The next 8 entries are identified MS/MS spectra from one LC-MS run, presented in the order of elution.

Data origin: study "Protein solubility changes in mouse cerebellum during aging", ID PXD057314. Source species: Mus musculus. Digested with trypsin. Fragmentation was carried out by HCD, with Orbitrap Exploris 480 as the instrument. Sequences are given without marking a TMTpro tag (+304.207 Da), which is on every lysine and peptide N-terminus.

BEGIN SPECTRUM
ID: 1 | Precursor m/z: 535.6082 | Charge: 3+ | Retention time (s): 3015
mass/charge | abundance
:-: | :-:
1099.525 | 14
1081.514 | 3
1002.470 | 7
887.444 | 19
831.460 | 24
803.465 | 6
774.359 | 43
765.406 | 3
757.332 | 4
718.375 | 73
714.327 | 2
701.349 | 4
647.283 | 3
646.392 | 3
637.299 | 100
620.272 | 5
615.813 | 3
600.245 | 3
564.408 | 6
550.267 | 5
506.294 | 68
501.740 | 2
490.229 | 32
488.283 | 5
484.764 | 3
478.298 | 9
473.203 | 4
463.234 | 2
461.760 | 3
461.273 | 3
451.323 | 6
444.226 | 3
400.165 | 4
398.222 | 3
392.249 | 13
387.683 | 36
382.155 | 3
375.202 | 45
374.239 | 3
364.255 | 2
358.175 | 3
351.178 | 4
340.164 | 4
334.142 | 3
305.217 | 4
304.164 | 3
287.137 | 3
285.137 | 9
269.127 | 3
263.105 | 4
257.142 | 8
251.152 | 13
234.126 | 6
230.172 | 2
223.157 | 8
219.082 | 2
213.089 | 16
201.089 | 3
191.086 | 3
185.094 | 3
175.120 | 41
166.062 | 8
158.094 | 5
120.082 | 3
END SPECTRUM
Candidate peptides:
1. SNPDLHFDAER (confidence 99%)
Calculated monoisotopic mass: 1603.7915 Da | Protein: von Willebrand factor A domain-containing protein 7 (Vwa7, Q9JHA8)
Annotation:
175.120 y1
304.164 y2
375.202 y3
490.229 y4
637.299 y5
774.359 y6
387.683 y6(2+)
887.444 y7
444.226 y7(2+)
1002.470 y8
501.740 y8(2+)
1099.525 y9
550.267 y9(2+)
392.249 b1
506.294 b2
718.375 b4
831.460 b5
484.764 b6(2+)
615.813 b8(2+)
158.094 y1-17
287.137 y2-17
358.175 y3-17
473.203 y4-17
620.272 y5-17
757.332 y6-17
1081.514 y9-18
488.283 b2-18
701.349 b4-17
364.255 a1
478.298 a2
803.465 a5
185.094 int PD-28
201.089 int AE
213.089 int PD
223.157 int LH-28
251.152 int LH
257.142 int HF-28
263.105 int FD
285.137 int HF
334.142 int FDA
398.222 int LHF
400.165 int HFD
463.234 int PDLH
120.082 immonium F
305.217 tag ion

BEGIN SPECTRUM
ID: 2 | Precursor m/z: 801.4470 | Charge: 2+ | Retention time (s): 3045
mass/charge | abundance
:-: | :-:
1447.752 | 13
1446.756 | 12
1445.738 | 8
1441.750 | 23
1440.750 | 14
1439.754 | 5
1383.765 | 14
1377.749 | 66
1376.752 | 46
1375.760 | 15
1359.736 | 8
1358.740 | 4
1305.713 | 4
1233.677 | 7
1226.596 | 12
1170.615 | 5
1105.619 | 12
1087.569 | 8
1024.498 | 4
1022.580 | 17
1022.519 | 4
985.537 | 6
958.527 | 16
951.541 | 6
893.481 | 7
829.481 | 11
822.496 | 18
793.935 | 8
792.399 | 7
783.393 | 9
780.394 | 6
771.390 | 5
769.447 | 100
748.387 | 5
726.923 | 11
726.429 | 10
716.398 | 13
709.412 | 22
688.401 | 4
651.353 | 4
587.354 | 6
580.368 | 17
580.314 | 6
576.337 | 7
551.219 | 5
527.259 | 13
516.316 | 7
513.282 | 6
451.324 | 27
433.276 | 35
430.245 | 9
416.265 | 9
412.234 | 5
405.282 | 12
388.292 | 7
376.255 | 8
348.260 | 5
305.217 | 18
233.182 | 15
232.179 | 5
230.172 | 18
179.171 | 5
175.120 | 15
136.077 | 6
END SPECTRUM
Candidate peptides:
1. QM[Oxidation]AELEEK (confidence 99%)
Calculated monoisotopic mass: 1600.8628 Da | Protein: Protein unc-13 homolog C (Unc13c, Q8K0T7)
Annotation:
451.324 y1
580.368 y2
709.412 y3
822.496 y4
951.541 y5
1022.580 y6
433.276 b1
580.314 b2
651.353 b3
780.394 b4
893.481 b5
1022.519 b6
1105.619 y7-64
516.316 b2-64
587.354 b3-64
716.398 b4-64
829.481 b5-64
958.527 b6-64
1087.569 b7-64
405.282 a1
769.447 p-64(2+)
305.217 tag ion

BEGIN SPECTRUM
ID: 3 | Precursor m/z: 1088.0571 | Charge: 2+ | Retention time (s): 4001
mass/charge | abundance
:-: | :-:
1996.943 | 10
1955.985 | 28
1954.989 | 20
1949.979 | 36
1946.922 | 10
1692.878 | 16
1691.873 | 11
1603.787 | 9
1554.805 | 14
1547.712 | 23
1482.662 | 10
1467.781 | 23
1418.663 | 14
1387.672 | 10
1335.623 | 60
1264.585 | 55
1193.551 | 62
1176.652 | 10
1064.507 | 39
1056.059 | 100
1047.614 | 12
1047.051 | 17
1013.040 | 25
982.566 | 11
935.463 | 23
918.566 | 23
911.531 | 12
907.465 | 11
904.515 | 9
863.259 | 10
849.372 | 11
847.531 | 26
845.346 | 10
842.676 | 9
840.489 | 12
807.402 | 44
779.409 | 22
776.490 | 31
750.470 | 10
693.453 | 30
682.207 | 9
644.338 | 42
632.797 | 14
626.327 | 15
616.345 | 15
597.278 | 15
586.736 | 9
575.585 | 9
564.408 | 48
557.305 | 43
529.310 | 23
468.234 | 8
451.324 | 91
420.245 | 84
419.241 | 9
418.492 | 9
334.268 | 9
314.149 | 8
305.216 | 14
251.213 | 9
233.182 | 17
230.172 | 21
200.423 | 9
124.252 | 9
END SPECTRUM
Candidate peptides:
1. DHSYQEEAAM[Oxidation]ELK (confidence 99%)
Calculated monoisotopic mass: 2174.0811 Da | Protein: Myelin-oligodendrocyte glycoprotein (Mog, Q61885)
Annotation:
451.324 y1
564.408 y2
693.453 y3
840.489 y4
911.531 y5
982.566 y6
420.245 b1
557.305 b2
644.338 b3
807.402 b4
935.463 b5
1064.507 b6
1193.551 b7
597.278 b7(2+)
1264.585 b8
632.797 b8(2+)
1335.623 b9
1482.662 b10
776.490 y4-64
847.531 y5-64
918.566 y6-64
1047.614 y7-64
1176.652 y8-64
1467.781 y10-64
1554.805 y11-64
1691.873 y12-64
626.327 b3-18
1418.663 b10-64
1547.712 b11-64
529.310 a2
616.345 a3
779.409 a4
907.465 a5
1056.059 p-64(2+)
305.216 tag ion
1692.878 y12-64+i

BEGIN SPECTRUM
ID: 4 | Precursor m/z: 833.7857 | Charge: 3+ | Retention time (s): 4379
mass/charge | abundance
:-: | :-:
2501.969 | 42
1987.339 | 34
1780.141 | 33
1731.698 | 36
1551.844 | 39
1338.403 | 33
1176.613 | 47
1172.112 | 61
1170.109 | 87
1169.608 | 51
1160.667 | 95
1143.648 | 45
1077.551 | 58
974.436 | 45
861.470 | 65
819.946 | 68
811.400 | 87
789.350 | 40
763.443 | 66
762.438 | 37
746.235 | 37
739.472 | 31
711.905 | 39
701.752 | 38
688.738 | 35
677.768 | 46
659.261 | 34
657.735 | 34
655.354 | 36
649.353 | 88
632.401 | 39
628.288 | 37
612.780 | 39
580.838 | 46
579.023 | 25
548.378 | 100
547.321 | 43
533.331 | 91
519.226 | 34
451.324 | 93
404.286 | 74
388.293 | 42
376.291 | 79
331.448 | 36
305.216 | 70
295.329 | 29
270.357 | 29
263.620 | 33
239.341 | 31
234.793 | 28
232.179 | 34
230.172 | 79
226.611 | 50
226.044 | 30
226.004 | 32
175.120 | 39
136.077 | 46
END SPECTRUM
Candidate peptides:
1. VEVNDSEVYPTEREPK (confidence 99%)
Calculated monoisotopic mass: 2498.3150 Da | Protein: Rho guanine nucleotide exchange factor 11 (Arhgef11, Q68FM7)
Annotation:
451.324 y1
548.378 y2
1160.667 y7
580.838 y7(2+)
711.905 y9(2+)
1551.844 y10
819.946 y11(2+)
404.286 b1
533.331 b2
632.401 b3
861.470 b5
1077.551 b7
1176.613 b8
1143.648 y7-17
376.291 a1
136.077 immonium Y
305.216 tag ion

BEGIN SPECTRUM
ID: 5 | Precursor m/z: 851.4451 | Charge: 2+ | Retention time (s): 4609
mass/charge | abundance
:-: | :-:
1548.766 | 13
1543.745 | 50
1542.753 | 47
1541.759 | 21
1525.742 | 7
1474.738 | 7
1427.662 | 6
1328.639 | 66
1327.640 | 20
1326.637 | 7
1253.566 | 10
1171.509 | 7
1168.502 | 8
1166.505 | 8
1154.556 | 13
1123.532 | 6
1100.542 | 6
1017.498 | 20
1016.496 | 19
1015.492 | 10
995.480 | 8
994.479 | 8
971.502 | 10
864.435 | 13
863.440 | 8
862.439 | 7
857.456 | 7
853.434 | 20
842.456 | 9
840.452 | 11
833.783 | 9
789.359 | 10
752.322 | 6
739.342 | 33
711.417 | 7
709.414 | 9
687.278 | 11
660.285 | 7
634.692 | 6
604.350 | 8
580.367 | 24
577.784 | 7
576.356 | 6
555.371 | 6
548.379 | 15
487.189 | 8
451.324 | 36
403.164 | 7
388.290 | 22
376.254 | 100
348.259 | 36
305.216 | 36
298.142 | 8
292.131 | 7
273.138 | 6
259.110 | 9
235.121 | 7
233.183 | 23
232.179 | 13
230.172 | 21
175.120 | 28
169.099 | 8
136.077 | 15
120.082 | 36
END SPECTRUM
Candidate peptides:
1. APMEEMEEK (confidence 99%)
Calculated monoisotopic mass: 1700.8610 Da | Protein: Protein phosphatase 1 regulatory inhibitor subunit 16B (Ppp1r16b, Q8VHQ3)
Annotation:
451.324 y1
580.367 y2
709.414 y3
840.452 y4
1326.637 y8
376.254 b1
604.350 b3
862.439 b5
348.259 a1
576.356 a3
487.189 int PMEE
305.216 tag ion
863.440 b5+i

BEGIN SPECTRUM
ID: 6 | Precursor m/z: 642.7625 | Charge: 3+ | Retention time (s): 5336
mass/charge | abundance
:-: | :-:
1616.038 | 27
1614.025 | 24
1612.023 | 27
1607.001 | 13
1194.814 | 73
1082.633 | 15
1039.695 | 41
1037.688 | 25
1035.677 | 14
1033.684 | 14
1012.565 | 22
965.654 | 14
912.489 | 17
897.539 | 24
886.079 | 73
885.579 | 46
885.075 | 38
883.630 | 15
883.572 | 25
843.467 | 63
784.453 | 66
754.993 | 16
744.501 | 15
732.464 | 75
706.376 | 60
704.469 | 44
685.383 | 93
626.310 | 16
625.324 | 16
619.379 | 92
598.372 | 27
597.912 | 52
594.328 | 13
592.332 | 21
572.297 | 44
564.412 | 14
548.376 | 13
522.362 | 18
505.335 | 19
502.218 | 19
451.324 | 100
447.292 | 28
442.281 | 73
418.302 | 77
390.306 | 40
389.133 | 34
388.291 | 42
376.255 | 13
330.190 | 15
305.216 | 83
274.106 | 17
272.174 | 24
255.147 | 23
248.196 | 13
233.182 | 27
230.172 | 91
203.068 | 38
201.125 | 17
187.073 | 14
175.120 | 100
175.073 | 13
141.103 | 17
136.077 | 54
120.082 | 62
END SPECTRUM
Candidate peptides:
1. ISNIPTIKK (confidence 99%)
Calculated monoisotopic mass: 1925.2495 Da | Protein: Glutathione S-transferase A4 (Gsta4, P24472)
Annotation:
451.324 y1
883.630 y2
1194.814 y5
597.912 y5(2+)
754.993 y8(2+)
418.302 b1
505.335 b2
619.379 b3
732.464 b4
390.306 a1
704.469 a4
744.501 int PTIK
305.216 tag ion

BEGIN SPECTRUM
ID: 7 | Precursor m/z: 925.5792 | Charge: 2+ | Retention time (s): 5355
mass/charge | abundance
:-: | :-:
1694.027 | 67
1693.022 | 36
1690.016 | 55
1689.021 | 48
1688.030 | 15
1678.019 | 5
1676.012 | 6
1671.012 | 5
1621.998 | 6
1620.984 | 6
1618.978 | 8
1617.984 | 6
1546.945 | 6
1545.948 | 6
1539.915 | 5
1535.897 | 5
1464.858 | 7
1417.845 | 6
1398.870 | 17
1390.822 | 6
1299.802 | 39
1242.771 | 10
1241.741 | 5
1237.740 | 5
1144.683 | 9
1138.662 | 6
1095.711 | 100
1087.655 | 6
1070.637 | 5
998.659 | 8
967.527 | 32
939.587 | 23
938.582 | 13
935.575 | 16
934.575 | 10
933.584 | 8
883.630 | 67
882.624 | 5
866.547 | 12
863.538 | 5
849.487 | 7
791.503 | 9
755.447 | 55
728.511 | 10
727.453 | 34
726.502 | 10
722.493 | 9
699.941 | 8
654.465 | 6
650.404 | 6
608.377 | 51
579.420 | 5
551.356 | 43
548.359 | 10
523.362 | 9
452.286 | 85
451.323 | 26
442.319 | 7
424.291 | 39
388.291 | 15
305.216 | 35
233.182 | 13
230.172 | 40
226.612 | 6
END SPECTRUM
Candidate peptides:
1. FVGFPDKK (confidence 99%)
Calculated monoisotopic mass: 1849.1283 Da | Protein: Hyaluronan and proteoglycan link protein 1 (Hapln1, Q9QUP5)
Annotation:
451.323 y1
883.630 y2
998.659 y3
1095.711 y4
548.359 y4(2+)
1242.771 y5
1299.802 y6
650.404 y6(2+)
1398.870 y7
699.941 y7(2+)
452.286 b1
551.356 b2
608.377 b3
755.447 b4
967.527 b6
424.291 a1
523.362 a2
727.453 a4
305.216 tag ion

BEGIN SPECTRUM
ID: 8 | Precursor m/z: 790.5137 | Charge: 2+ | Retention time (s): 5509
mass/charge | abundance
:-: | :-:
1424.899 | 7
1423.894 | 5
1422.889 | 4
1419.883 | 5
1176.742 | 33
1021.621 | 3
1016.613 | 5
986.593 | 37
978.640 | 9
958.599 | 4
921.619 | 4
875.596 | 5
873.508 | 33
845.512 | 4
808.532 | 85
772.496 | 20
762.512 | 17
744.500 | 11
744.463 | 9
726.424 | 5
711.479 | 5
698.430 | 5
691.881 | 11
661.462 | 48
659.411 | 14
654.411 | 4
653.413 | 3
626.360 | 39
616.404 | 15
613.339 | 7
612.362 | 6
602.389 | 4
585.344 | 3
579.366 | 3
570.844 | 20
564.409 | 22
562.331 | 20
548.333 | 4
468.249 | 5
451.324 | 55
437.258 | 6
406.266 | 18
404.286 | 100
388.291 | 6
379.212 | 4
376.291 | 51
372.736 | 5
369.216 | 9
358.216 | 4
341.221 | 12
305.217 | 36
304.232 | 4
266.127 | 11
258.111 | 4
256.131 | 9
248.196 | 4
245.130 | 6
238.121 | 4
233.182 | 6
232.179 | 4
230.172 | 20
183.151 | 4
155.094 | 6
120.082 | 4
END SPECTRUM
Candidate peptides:
1. VPTGLPFIK (confidence 99%)
Calculated monoisotopic mass: 1578.9994 Da | Protein: Protein-S-isoprenylcysteine O-methyltransferase (Icmt, Q9EQK7)
Annotation:
451.324 y1
564.409 y2
711.479 y3
808.532 y4
921.619 y5
978.640 y6
1176.742 y8
404.286 b1
602.389 b3
659.411 b4
772.496 b5
1016.613 b7
376.291 a1
744.500 a5
238.121 int PTG-18
245.130 int PF
256.131 int PTG
358.216 int LPF
369.216 int PTGL
613.339 int PTGLPF
120.082 immonium F
305.217 tag ion